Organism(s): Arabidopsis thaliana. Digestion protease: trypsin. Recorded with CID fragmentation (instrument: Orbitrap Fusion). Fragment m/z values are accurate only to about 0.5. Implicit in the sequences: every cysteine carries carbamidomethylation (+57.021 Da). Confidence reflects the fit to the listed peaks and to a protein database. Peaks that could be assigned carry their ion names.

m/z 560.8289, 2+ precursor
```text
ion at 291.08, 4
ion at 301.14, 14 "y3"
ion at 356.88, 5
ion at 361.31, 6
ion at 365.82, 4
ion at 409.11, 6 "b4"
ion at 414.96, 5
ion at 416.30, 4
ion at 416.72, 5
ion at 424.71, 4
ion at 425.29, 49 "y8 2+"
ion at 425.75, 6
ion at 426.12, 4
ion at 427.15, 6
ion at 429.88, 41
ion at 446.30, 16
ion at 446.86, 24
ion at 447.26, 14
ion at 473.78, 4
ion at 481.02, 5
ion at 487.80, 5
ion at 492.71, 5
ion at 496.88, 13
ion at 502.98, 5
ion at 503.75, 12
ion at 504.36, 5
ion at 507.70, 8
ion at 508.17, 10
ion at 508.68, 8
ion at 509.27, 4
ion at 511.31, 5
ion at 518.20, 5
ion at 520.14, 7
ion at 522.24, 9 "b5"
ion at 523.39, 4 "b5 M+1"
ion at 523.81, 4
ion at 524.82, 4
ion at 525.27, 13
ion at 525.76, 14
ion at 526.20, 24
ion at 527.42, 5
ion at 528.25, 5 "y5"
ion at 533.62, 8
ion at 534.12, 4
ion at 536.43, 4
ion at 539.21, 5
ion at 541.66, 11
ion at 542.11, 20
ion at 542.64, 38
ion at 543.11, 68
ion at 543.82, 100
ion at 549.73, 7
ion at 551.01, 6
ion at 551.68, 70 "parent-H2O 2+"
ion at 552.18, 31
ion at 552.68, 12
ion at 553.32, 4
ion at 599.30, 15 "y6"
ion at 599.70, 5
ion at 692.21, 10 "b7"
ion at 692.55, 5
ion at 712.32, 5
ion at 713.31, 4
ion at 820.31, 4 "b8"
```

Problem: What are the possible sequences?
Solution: VGDHLAVKGPK
Match confidence: 0.99